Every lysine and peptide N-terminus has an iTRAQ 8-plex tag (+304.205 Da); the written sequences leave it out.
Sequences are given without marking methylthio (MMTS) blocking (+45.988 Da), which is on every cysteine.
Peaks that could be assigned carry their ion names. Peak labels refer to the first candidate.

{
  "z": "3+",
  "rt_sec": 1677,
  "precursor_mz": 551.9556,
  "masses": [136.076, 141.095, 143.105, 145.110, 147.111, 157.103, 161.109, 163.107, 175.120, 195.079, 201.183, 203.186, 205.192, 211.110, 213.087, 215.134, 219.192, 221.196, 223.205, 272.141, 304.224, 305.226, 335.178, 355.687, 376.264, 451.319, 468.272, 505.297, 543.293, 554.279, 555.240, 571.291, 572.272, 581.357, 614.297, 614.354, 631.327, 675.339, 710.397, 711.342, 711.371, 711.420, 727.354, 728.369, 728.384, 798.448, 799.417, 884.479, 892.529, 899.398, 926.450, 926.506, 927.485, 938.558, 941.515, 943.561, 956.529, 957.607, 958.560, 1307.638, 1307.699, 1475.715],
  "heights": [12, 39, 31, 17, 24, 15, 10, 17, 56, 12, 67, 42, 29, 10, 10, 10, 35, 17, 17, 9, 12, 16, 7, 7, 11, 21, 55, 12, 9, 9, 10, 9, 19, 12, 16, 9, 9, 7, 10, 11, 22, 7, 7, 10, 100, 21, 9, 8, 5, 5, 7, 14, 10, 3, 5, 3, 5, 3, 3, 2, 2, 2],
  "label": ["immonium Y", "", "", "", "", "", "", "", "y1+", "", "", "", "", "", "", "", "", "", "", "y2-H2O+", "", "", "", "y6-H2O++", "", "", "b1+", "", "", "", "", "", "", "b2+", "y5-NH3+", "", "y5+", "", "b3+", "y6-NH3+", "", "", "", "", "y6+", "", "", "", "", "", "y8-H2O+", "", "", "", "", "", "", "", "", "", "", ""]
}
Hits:
#1 YIETDPANRDR (confident)
Mods: only the fixed ones; Chemical formula: C63[13C]7H112N21[15N]O24; Calculated monoisotopic mass: 1652.8425 Da; Cleavages seen: 6 of 10

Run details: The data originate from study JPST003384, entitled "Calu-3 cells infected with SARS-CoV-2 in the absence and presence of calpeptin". The sample was sourced from Homo sapiens. The sample: strain: Calu-3; material: cells. Digest: trypsin. Instrument = TripleTOF 5600.